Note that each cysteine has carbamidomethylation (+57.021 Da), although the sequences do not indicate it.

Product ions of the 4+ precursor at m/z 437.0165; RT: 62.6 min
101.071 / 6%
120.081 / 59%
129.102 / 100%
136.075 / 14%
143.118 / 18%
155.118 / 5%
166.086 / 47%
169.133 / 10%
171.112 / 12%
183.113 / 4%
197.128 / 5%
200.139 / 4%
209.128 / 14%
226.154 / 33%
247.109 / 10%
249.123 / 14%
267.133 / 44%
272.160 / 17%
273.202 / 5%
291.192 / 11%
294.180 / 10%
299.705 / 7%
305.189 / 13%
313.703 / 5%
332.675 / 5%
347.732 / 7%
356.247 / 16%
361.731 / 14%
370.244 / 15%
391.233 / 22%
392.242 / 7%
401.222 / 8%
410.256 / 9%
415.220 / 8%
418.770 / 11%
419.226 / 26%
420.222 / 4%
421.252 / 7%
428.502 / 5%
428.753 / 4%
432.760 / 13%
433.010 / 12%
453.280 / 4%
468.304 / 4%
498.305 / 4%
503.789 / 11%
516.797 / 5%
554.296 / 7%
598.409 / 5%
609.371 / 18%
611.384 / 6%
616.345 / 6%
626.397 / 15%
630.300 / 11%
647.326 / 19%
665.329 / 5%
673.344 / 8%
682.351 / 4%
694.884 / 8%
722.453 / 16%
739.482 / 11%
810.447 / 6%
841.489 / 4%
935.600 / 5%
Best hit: KERVLIPVKQYPKF 0.99
Mods: none | Chemical formula: C84H137N21O19 | Calculated monoisotopic mass: 1744.0400 Da | Matched intensity: 44% | Protein: KH domain-containing, RNA-binding, signal transduction-associated protein 1 (KHDRBS1, Q07666) | Neutral mass: 1744.037 Da | Residues whose order the peaks leave open: K1-L5
Peaks accounted for: y1 +F at 166.086, y2 +K at 294.180, y3 +P at 391.233, y4 +Y at 554.296, y5 +Q at 682.351, y6 +K at 810.447, y8++ +PV at 503.789, b5 at 626.397, b5++ at 313.703, b6 +I at 739.482, b6++ at 370.244, b7++ +P at 418.770, b8 +V at 935.600, b8++ at 468.304, y5-NH3 at 665.329, b5-NH3 at 609.371, b5-NH3++ at 305.189, b6-NH3 at 722.453, b6-NH3++ at 361.731, b7-NH3++ at 410.256, precursor-NH3++++ at 432.760, internal-KQY at 420.222, internal-PVKQ at 453.280, internal-ERVL at 498.305, internal-PVKQY at 616.345, imm(Q) at 101.071, imm(F) at 120.081, imm(Y) at 136.075, precursor-NH3++++ 13C at 433.010

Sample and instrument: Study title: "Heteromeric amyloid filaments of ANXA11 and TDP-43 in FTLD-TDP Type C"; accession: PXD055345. Sample: Homo sapiens. Sample details: material: prefrontal cortex, sarkosyl-insoluble filament extract; clinical group: FTLD-TDP type C; extract: sarkosyl-insoluble, chymotrypsin digest; fraction: 4. The proteins had been digested by chymotrypsin. The peptide ions were fragmented by HCD; the mass spectrometer was Q Exactive Plus.